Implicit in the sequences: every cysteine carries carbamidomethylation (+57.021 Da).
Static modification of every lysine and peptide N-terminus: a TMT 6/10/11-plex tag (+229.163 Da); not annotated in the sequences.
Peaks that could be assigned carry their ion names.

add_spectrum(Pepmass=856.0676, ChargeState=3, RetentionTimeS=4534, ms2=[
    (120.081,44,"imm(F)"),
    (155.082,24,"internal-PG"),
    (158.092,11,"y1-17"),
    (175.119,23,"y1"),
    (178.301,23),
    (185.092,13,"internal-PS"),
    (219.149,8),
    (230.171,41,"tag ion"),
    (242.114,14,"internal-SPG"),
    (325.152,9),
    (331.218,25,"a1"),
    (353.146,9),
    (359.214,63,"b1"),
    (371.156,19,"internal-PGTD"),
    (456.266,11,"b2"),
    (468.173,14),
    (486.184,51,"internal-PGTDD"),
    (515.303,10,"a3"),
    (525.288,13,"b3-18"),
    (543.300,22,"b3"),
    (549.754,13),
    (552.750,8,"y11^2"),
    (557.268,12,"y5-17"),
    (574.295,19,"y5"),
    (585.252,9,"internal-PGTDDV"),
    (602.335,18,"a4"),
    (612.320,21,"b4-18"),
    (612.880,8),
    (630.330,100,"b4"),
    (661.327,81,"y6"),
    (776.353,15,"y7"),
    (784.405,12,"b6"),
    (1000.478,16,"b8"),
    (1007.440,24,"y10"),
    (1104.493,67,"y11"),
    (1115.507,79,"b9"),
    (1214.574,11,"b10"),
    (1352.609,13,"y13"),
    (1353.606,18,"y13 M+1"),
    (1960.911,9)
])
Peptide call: EPSSPGTDDVFTPGSSDSPSSQR (99%)
Backbone bonds with an ion: 14 of 22 | Protein match: Sodium/hydrogen exchanger 1 (Slc9a1, Q61165) | Protein positions: 773-795 | Taxon: Mus musculus | Neutral mass: 2565.181 Da | Residues the ladder does not order: P5-G6, T7-D8, F11-T12, G14-S16, P19-Q22

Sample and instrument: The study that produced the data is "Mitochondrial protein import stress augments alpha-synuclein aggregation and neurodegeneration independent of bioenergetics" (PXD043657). Sample from Mus musculus. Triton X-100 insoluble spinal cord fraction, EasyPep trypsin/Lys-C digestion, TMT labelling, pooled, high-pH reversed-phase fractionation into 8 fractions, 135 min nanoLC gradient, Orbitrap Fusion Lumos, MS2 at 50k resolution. Sample details: material: spinal cord, Triton X-100 insoluble fraction; extract: 0.5% Triton X-100 insoluble fraction. Digestion: trypsin. Mass spectrometer: Orbitrap Fusion Lumos.